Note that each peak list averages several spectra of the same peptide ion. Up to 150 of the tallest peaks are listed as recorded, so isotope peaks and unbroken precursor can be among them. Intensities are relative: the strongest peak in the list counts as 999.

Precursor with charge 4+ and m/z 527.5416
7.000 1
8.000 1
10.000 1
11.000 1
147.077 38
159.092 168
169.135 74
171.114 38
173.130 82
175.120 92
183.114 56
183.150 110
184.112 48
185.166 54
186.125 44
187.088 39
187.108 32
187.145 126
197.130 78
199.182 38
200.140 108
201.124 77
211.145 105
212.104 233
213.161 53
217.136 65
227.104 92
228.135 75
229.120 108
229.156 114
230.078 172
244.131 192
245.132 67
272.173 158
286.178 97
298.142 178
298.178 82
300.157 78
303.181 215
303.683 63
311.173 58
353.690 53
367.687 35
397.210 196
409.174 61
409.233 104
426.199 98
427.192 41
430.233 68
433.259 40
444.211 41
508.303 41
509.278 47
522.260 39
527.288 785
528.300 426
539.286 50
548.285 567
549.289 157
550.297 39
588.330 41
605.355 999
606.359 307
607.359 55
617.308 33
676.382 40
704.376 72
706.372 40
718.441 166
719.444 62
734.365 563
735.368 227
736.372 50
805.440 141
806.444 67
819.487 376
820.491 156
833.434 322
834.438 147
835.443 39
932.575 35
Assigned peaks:
mz,ion
175.12,y1+
272.17,y2+
409.23,y3+
508.30,y4+
605.36,y5+
303.18,y5++
718.44,y6+
819.49,y7+
932.58,y8+
433.26,b3+
217.14,b3++
548.29,b4+
734.37,b5+
367.69,b5++
833.43,b6+
588.33,y5-NH3+
706.37,a5+
805.44,a6+
169.14,int PV-CO
183.15,int IP-CO
185.17,int VL-CO
197.13,int PV
200.14,int NI-CO
201.12,int LD-CO
211.15,int IP
213.16,int VL
228.14,int NI
229.12,int LD
230.08,int DN
444.21,int DNIT
159.09,W immonium
303.68,y5++ 13C
549.29,b4+ 13C
550.30,b4+ 13C2
606.36,y5+ 13C
607.36,y5+ 13C2
719.44,y6+ 13C
735.37,b5+ 13C
736.37,b5+ 13C2
806.44,a6+ 13C
820.49,y7+ 13C
834.44,b6+ 13C
835.44,b6+ 13C2
Possible sequences:
1. RLYDWVLDNITIPVHPR [99%]
Modified residues: none
Elemental formula: C98H151N27O25
Theoretical neutral mass: 2106.1374 Da
Intensity explained: 64%
Protein match: Glutamine--tRNA ligase (glnS, P00962)
Order taken from the database: R1-Y3, L7-N9

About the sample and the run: Source species: Escherichia coli. Fragmented by HCD.